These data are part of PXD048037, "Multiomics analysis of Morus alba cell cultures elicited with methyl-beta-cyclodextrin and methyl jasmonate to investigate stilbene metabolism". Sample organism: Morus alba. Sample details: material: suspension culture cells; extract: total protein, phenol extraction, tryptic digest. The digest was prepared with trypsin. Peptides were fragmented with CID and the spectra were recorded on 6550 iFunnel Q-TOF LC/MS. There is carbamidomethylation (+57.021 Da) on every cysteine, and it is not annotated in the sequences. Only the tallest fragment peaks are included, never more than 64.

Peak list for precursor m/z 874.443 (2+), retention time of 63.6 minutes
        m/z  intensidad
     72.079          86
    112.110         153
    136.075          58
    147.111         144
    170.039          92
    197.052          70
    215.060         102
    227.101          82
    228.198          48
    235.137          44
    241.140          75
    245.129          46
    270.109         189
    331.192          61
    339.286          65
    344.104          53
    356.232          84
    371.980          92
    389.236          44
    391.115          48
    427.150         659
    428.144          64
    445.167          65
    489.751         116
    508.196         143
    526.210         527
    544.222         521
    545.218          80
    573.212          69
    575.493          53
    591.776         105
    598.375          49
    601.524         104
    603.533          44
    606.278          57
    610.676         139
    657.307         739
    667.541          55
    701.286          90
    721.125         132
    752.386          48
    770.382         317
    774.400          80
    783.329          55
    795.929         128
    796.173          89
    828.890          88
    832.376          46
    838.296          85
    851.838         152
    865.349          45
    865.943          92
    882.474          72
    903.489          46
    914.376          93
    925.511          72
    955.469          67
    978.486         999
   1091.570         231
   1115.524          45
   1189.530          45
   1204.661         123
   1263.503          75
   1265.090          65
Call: (fo)-EGETVLLPEYGGTQVK
Assignment confidence: 40%
Marked peaks: y9 (978.486); b6 (657.307); b4-H2O (427.150); b5-H2O (526.210); b5 (544.222); b7 (770.382); y10 (1091.570); y1 (147.111); y15 2+ (795.929); y11 (1204.661); y9 2+ (489.751); prec-NH3 2+ (865.943); imm. V (72.079); int PE (227.101); b2-H2O (197.052); imm. Y (136.075); b3 (344.104); y7 (752.386)